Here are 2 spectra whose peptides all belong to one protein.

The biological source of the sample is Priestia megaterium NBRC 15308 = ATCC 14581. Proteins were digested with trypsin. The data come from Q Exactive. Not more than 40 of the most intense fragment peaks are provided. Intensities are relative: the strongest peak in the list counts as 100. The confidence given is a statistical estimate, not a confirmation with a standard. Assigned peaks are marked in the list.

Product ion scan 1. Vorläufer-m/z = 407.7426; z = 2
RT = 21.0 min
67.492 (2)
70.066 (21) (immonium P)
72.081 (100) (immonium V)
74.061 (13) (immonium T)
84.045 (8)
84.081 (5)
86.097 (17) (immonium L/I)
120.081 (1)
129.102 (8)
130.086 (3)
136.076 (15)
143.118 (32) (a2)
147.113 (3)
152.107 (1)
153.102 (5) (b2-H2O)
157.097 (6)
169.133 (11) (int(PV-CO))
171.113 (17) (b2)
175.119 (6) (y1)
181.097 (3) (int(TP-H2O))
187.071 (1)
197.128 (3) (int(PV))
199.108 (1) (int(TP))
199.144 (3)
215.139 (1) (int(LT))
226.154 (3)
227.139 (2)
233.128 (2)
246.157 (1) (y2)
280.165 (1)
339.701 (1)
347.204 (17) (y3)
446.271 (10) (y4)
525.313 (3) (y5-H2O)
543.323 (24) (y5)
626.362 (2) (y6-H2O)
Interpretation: GLTPVTAR
Match confidence: 99%
Alternatives: nothing close

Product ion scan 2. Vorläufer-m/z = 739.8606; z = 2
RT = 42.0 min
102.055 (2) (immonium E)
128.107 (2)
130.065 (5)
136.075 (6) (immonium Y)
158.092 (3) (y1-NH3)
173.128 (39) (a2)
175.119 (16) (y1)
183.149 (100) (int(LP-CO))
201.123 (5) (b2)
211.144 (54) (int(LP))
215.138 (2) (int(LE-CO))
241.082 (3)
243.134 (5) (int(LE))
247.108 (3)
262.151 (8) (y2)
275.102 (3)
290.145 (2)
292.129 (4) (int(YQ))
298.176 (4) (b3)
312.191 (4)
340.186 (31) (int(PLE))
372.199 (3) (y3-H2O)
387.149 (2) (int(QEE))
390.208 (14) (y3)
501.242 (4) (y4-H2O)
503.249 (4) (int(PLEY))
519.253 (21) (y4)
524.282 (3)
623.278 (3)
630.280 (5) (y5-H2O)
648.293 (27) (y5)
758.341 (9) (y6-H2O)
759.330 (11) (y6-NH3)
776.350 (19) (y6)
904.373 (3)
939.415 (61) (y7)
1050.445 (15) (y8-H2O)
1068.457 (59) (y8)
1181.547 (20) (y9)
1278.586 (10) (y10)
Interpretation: SLPLEYQEEQSR
Match confidence: 99%
Alternatives: nothing close

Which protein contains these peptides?
Quinol oxidase subunit 3 (qoxC, A0A0B6APE9).

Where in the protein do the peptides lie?
SLPLEYQEEQSR (8-19), GLTPVTAR (165-172).

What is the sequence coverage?
20 of 202 residues; coverage 10%.